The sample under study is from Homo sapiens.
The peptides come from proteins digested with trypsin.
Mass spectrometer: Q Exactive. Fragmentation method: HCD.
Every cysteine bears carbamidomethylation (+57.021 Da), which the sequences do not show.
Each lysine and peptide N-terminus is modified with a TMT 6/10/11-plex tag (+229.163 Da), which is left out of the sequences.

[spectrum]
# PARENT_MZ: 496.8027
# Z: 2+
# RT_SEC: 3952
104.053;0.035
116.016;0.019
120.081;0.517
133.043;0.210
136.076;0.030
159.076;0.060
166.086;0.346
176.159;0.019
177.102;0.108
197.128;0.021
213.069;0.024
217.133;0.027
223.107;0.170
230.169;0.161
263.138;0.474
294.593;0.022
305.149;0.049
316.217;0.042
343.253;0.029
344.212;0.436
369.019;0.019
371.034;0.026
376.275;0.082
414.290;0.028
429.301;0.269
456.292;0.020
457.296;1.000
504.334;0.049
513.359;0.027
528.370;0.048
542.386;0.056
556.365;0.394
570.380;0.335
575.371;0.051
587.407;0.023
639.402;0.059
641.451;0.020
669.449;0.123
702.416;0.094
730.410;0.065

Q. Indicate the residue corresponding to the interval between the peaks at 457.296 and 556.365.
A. The match is valine (V): gap 99.069, residue mass 99.068.

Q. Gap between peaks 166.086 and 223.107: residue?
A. Here the gap is 57.021, a match for glycine (G) with its residue mass of 57.021.

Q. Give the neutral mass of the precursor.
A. 991.591 Da, which is the difference m/z − 1.00728 multiplied by 2.

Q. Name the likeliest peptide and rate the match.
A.
* NLVLTGF (98%)

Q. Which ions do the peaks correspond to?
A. b2 = 457.296, imm(F) = 120.081, b1 = 344.212, b3 = 556.365, y1 = 166.086, a2 = 429.301, y2 = 223.107, whole tag = 230.169, b4 = 669.449, internal-TG = 159.076, a3 = 528.370, a1 = 316.217, a4 = 641.451

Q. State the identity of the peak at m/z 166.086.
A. The ion y1 gives the peak at m/z 166.086; it corresponds to the last residue (F), charge 1+.